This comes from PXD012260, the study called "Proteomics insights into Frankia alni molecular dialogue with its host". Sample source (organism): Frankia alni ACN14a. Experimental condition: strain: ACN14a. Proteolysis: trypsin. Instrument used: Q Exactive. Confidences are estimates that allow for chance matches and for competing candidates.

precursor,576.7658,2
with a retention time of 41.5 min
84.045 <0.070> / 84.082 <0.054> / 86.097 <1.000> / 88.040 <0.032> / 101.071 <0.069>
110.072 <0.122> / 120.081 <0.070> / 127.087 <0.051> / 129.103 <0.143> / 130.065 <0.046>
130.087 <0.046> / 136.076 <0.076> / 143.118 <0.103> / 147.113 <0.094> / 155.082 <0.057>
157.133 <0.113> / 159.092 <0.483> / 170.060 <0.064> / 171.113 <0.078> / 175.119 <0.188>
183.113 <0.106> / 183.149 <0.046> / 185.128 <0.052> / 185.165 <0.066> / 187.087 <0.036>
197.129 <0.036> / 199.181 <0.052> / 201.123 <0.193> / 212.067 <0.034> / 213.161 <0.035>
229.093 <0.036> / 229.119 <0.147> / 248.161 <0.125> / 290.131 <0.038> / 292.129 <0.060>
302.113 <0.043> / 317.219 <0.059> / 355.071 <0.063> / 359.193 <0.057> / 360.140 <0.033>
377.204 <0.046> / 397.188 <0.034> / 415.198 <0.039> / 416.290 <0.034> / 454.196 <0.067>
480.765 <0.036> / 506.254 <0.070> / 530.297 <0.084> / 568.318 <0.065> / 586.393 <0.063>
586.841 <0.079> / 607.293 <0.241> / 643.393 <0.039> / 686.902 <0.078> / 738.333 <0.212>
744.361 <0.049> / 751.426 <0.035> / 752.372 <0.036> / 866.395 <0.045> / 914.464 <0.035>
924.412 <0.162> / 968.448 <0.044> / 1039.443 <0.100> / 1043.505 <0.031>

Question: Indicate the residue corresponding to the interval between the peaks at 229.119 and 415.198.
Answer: The gap amounts to 186.079; the matching residue is tryptophan (W) at residue mass 186.079.

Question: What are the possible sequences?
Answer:
1. LDWMTEETK	99%

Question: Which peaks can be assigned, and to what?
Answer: y1 (147.11); y2 (248.16); y3 (377.20); y5 (607.29); y6 (738.33); y7 (924.41); y8 (1039.44); b2 (229.12); b3 (415.20); y1-H2O (129.10); y1-NH3 (130.09); y3-H2O (359.19); y7-NH3 2+ (454.20); b3-H2O (397.19); a2 (201.12); DW internal (302.11); TEE internal (360.14); imm(E-H2O) (84.05); imm(K-NH3) (84.08); imm(L/I) (86.10); imm(D) (88.04); imm(W) (159.09)

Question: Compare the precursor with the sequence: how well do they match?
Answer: Referenced to the computed m/z of 576.7657, the error is +0.1 ppm.